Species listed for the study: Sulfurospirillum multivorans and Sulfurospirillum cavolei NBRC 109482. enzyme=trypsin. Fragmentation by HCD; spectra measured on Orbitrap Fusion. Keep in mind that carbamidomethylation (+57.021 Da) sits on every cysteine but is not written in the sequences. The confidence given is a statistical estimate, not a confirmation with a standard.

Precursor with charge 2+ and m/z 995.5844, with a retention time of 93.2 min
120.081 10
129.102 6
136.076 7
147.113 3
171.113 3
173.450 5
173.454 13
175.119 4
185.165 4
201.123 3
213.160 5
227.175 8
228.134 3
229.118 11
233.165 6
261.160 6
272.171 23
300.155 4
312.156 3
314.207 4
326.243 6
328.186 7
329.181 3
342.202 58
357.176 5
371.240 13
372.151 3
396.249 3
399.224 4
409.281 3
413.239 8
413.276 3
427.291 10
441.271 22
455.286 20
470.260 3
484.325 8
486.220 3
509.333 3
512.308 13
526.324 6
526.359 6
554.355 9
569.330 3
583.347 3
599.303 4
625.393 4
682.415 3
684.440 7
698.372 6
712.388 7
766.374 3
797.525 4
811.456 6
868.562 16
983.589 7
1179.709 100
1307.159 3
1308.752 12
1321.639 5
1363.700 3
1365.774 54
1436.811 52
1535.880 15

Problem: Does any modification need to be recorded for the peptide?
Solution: Negative.

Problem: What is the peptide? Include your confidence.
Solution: LDLLVAGEPVDALSIIVPR
Conf.: very high, 99%

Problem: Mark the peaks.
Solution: y1 = 175.119; y2 = 272.171; y3 = 371.240; y4 = 484.325; y6 = 684.440; y7 = 797.525; y8 = 868.562; y9 = 983.589; y11 = 1179.709; y12 = 1308.752; y13 = 1365.774; y14 = 1436.811; y15 = 1535.880; b2 = 229.118; b3 = 342.202; b4 = 455.286; b5 = 554.355; b6 = 625.393; b7 = 682.415; b8 = 811.456; a2 = 201.123; a3 = 314.207; a4 = 427.291; a5 = 526.359; int. VA = 171.113; int. LV-CO = 185.165; int. LV = 213.160; int. LL = 227.175; int. VAG = 228.134; int. DAL = 300.155; int. PVD = 312.156; int. LLV = 326.243; int. VAGE = 357.176; int. VDAL = 399.224; int. SIIV = 413.276; int. DLLV = 441.271

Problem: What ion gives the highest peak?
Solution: Assignment for m/z 1179.709: y11, i.e. the last 11 residues (PVDALSIIVPR), charge 1+.

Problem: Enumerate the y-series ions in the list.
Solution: y1, y2, y3, y4, y6, y7, y8, y9, y11, y12, y13, y14 and y15.

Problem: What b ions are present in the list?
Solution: b2, b3, b4, b5, b6, b7 and b8.

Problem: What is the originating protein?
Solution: Elongation factor 4 (lepA, A0AA86AJ50, Sulfurospirillum multivorans), residues 485 to 503.